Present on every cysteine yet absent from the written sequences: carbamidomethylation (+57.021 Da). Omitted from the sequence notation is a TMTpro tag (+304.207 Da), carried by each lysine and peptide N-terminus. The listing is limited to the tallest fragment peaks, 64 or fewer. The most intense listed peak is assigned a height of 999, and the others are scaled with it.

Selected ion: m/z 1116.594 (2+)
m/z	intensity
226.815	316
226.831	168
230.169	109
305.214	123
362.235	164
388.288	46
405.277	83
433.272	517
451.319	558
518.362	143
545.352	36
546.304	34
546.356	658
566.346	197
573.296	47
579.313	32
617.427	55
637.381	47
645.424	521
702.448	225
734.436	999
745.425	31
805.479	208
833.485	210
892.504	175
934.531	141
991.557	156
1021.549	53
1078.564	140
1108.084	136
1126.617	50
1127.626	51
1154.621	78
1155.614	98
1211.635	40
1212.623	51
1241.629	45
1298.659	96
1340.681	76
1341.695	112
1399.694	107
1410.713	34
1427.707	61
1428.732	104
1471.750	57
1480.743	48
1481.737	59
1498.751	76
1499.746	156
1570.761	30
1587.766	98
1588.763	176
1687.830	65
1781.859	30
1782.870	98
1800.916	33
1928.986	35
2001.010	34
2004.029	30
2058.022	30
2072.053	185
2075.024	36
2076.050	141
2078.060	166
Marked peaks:
whole tag	305.214
b1	362.235
a2	405.277
b2	433.272
y1	451.319
a3	518.362
b3	546.356
y2	566.346
a4	617.427
y3	637.381
b4	645.424
b5	702.448
y4	734.436
y5	805.479
b6	833.485
y6	892.504
b7	934.531
b8	991.557
y7	1021.549
y8	1078.564
prec-NH3++	1108.084
a9	1126.617
a9 M+1	1127.626
b9	1154.621
b10	1211.635
y9	1241.629
y10	1298.659
b11	1340.681
b11 M+1	1341.695
y11	1399.694
b12	1427.707
b13-H2O	1480.743
b13-H2O M+1	1481.737
b13	1498.751
y13	1587.766
y13 M+1	1588.763
b16	1781.859
y15-NH3	1782.870
Ranking: {"GAIVGMTGYGESAPADK": "near certain"}
Molecular formula: C85[13C]14H160N20[15N]4O31S
Calculated mass: 2231.1753 Da
Share of listed intensity explained: 76%
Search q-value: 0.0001

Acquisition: The enzyme used for digestion was trypsin. Source instrument: Orbitrap Fusion Lumos.